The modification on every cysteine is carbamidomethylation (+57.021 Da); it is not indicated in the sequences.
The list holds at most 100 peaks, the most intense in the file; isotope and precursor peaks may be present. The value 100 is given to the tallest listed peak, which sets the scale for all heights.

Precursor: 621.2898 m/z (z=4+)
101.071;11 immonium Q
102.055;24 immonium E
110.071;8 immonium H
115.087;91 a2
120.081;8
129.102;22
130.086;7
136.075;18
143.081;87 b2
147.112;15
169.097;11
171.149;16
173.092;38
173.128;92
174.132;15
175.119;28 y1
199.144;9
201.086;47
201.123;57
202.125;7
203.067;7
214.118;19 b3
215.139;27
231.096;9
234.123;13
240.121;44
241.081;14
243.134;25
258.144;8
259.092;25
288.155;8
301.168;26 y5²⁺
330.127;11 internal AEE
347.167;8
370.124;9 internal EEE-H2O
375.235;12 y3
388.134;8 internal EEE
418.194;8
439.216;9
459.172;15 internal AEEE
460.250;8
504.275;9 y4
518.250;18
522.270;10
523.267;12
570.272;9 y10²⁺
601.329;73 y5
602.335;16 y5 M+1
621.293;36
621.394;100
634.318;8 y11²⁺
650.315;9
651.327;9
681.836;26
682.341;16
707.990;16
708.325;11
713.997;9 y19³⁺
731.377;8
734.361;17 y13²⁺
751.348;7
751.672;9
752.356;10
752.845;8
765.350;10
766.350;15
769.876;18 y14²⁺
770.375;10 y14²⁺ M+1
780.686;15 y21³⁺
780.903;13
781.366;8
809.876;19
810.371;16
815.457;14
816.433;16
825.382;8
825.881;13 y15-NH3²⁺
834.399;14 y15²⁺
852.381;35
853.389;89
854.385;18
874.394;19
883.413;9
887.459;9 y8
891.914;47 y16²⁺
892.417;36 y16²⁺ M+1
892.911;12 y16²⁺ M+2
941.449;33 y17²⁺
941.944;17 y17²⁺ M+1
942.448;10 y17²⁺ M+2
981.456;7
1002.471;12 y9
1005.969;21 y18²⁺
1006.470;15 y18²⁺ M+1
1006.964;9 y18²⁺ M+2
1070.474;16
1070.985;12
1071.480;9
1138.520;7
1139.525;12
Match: AAAEEEVDEAAEKHDASQPQ[Deamidated]TVR
Confidence: 0.98
Modified residues: deamidation on Q20; Monoisotopic mass: 2481.1256 Da; Explained intensity: 39%; From protein: Alpha-1,4 glucan phosphorylase (AXG93_4145s1050, A0A176WM91); Position in protein: 527-549; Taxon: Marchantia polymorpha; Measured neutral mass: 2481.130 Da; Residues whose order the peaks leave open: A11-E12, A16-Q18, T21-V22

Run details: The sample originates from Marchantia polymorpha. Sample conditions: run type: fraction series; material: thallus with rhizoids; pooled conditions: Tak-1, Tak-2, Mpfer-1, Mpmri-1; extract: strong cation exchange fractionation; fraction: SCX fraction 6. For digestion, trypsin was used. Fragmentation by HCD; spectra measured on Q Exactive Plus.